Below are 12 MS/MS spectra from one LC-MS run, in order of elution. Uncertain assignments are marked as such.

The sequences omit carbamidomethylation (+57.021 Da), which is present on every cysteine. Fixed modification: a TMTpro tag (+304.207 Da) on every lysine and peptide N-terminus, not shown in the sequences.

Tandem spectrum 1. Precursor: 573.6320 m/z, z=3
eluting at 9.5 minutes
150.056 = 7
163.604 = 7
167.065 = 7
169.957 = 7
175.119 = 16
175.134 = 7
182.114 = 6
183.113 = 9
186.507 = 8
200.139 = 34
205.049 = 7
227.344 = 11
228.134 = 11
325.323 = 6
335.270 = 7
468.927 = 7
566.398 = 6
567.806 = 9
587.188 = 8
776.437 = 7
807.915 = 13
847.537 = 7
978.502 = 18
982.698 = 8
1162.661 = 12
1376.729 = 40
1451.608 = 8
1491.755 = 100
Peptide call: unassigned
Measured neutral mass: 1717.874 Da

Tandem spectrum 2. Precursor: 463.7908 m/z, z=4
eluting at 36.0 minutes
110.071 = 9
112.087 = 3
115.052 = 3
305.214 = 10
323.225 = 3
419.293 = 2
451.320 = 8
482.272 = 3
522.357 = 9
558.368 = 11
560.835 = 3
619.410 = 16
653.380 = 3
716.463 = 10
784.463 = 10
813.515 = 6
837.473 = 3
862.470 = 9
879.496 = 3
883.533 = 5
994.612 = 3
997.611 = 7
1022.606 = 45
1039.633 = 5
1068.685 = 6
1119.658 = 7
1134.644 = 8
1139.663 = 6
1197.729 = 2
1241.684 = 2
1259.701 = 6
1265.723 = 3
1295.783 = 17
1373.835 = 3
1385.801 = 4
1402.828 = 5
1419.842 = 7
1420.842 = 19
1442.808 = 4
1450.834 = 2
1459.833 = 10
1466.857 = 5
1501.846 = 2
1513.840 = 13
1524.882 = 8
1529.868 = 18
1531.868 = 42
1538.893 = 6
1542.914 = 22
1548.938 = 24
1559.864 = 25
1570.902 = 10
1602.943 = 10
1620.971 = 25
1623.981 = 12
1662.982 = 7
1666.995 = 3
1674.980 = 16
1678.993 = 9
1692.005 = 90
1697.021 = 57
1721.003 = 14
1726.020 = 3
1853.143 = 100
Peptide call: no peptide assigned
Measured neutral mass: 1851.134 Da

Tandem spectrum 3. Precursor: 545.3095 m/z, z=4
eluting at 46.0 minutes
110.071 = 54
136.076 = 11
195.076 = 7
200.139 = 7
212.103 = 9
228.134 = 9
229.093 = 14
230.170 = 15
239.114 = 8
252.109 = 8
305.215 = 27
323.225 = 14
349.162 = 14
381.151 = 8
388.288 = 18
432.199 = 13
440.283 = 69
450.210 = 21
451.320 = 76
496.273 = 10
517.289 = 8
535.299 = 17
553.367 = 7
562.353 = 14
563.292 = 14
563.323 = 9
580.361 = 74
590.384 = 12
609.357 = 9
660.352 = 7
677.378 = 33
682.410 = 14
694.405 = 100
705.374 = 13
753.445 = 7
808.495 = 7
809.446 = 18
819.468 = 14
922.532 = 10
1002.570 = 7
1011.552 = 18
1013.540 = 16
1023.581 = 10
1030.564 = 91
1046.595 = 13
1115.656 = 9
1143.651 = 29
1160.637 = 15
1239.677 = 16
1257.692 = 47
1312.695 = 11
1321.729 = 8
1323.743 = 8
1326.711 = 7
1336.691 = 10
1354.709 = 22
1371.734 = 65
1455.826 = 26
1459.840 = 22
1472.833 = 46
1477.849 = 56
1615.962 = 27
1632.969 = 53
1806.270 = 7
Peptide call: no reliable match
Measured neutral mass: 2177.209 Da

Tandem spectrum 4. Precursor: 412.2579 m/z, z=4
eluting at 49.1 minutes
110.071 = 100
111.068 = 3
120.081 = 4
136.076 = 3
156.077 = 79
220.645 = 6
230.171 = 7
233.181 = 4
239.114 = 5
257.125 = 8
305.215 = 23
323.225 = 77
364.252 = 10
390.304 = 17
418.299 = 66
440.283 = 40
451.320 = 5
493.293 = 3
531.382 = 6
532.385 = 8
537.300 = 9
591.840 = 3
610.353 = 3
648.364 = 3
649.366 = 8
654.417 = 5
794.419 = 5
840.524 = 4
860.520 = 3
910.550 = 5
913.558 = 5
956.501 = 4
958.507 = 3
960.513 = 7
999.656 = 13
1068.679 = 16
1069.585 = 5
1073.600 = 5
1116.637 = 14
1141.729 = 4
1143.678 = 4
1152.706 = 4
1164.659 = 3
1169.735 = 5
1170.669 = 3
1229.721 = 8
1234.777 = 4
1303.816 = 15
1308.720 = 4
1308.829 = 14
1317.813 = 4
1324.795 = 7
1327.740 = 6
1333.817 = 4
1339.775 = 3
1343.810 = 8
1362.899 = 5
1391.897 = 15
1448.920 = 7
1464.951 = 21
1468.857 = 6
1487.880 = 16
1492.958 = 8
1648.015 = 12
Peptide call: unassigned
Measured neutral mass: 1645.002 Da

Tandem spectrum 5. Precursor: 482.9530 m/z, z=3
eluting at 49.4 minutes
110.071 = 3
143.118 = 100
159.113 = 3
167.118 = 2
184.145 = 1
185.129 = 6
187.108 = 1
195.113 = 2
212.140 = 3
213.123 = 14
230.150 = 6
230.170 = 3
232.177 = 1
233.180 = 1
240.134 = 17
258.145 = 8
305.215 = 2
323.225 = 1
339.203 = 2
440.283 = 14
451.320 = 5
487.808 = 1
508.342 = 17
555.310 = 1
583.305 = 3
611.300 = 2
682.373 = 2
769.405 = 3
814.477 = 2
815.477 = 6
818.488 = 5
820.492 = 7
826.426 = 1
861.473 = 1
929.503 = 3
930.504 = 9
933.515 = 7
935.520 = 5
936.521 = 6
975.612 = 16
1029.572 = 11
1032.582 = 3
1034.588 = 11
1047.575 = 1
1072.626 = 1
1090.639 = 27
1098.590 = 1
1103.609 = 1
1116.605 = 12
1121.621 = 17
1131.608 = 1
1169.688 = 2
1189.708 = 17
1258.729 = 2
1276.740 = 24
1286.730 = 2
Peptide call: LGSASEFK [very low]
Measured neutral mass: 1445.837 Da
Assignments:
451.32,y1
814.48,y4
1029.57,y7
305.22,whole tag

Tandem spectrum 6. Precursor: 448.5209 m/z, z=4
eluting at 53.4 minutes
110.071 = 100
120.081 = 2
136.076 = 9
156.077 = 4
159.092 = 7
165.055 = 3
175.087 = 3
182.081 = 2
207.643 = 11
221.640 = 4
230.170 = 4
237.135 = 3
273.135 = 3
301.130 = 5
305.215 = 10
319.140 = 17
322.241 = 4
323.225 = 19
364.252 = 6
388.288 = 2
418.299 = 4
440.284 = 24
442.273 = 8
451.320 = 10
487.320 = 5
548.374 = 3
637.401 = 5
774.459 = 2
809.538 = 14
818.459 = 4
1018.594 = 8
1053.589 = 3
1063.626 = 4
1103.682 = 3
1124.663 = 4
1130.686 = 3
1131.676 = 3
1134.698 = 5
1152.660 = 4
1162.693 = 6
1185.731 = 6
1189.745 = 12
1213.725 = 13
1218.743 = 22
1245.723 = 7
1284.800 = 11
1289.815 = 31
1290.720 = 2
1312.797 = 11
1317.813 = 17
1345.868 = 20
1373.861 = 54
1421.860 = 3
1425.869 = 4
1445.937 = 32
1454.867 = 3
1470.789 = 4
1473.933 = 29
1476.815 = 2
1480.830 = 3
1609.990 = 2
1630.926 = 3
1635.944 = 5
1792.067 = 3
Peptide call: unidentified
Measured neutral mass: 1790.054 Da

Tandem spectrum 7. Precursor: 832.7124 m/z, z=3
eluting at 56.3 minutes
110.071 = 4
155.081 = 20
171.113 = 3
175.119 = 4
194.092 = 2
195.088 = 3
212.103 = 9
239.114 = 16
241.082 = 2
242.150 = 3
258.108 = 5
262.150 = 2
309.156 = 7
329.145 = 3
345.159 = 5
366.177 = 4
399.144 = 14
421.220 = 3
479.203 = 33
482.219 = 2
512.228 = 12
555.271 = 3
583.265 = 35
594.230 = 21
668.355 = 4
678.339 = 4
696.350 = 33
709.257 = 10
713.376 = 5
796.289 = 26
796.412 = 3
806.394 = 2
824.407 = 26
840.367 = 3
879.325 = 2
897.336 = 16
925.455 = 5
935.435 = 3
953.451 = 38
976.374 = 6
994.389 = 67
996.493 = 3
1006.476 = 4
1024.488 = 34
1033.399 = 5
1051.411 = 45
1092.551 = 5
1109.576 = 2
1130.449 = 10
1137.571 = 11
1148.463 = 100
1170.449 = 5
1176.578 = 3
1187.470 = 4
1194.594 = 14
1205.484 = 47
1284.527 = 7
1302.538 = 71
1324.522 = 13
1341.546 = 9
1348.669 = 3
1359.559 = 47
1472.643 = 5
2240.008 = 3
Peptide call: no peptide assigned
Measured neutral mass: 2495.115 Da

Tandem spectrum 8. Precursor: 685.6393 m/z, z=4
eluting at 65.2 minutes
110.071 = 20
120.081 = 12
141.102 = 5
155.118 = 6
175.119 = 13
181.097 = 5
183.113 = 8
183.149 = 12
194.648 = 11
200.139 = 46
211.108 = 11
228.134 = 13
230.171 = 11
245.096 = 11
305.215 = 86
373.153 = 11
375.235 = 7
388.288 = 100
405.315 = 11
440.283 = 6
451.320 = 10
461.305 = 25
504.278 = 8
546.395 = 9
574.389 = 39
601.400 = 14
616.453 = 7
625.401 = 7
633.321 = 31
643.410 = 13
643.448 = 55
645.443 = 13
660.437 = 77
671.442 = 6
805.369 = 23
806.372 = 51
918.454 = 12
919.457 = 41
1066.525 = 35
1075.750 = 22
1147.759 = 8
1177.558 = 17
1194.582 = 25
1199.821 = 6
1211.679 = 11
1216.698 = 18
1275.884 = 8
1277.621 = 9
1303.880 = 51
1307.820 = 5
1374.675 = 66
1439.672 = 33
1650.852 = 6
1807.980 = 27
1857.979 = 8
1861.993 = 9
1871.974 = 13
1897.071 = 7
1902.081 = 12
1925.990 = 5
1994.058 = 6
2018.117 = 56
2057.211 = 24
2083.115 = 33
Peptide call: no peptide assigned
Measured neutral mass: 2738.528 Da

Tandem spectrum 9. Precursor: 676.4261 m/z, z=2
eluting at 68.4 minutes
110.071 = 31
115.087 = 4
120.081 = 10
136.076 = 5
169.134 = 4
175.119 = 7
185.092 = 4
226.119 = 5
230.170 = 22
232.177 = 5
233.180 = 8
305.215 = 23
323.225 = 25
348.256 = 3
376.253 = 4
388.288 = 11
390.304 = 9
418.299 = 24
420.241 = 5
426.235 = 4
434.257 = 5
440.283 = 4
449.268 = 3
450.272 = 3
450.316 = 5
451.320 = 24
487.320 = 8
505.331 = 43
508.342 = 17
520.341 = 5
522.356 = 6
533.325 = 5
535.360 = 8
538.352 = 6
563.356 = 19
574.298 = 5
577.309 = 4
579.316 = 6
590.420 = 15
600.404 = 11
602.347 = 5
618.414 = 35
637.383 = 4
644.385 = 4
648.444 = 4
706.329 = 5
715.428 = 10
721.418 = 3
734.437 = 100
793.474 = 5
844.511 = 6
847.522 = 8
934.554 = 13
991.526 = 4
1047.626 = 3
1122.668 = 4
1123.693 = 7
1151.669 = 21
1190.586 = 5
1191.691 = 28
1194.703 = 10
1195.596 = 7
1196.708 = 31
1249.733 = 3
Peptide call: LSLPEGK [fairly high]; else LSIPEGK [very low]
Modifications: only the fixed ones
Measured neutral mass: 1350.838 Da
Assignments (top candidate):
451.32,y1
508.34,y2
637.38,y3
734.44,y4
847.52,y5
934.55,y6
418.30,b1
505.33,b2
618.41,b3
844.51,b5
487.32,b2-H2O
600.40,b3-H2O
390.30,a1
590.42,a3
305.22,whole tag

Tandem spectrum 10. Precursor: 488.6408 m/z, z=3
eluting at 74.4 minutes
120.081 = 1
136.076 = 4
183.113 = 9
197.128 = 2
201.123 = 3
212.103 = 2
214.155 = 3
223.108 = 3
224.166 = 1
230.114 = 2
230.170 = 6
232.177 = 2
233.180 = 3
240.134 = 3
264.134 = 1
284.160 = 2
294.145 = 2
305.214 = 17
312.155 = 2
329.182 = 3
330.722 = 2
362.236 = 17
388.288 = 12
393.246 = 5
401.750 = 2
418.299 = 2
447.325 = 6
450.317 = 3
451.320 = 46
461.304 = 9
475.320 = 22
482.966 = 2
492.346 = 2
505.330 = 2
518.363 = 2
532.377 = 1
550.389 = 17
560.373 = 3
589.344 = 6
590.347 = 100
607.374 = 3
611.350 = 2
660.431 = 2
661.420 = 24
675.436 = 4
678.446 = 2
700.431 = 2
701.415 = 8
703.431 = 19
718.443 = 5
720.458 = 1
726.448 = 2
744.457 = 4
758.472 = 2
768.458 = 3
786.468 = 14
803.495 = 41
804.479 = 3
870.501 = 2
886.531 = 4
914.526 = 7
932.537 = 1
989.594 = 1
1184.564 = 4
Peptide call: not identified
Measured neutral mass: 1462.901 Da

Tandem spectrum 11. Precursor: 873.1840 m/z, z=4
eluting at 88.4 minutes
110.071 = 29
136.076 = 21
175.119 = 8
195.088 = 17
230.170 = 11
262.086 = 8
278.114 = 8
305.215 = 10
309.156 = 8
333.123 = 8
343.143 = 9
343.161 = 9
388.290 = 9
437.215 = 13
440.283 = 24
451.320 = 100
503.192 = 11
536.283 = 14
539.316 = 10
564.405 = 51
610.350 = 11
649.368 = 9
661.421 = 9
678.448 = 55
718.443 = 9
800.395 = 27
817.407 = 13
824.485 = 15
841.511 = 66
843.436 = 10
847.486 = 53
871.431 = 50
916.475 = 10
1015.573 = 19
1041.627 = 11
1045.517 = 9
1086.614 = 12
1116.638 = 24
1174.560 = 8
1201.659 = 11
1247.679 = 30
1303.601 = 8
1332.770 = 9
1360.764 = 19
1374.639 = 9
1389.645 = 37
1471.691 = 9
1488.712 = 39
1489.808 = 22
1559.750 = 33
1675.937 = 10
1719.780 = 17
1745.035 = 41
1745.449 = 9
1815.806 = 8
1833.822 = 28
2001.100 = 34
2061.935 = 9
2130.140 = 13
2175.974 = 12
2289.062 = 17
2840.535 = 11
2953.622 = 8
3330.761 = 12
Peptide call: none found
Measured neutral mass: 3488.707 Da
A peptide near this m/z would explain some peaks: VLSNEPAASAAEEEVEDDALVR/3 at m/z 873.44, with y1 175.12, b4 718.44, y7 817.41, b5 847.49, y8 916.48, b7 1015.57, y9 1045.52, b8 1086.61, y10 1174.56, y11 1303.60, y12 1374.64

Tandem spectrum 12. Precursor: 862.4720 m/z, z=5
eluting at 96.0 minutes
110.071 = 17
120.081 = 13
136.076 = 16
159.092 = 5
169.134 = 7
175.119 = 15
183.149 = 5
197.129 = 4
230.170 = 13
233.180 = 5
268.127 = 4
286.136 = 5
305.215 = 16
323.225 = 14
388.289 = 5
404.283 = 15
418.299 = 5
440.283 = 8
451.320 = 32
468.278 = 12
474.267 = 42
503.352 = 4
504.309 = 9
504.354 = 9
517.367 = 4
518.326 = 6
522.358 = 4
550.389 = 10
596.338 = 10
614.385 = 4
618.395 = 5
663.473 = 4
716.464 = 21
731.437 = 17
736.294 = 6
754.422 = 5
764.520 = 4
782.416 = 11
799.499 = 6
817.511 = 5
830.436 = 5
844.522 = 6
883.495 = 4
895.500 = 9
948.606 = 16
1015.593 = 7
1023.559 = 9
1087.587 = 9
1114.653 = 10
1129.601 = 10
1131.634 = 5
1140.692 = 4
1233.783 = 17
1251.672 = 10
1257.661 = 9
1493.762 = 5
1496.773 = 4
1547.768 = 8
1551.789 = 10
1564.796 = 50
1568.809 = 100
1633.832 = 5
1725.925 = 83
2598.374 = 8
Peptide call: no reliable match
Measured neutral mass: 4307.324 Da

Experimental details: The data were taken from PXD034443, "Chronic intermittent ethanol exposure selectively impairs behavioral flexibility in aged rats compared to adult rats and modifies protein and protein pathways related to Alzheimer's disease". Source species: Rattus norvegicus. Conditions of this sample: material: hippocampus; time: young adult (8 weeks old at start); tmt mix: ethanol gavage and water gavage rats; fraction: 9. Protein digestion was performed with trypsin. MS instrument: Q Exactive HF.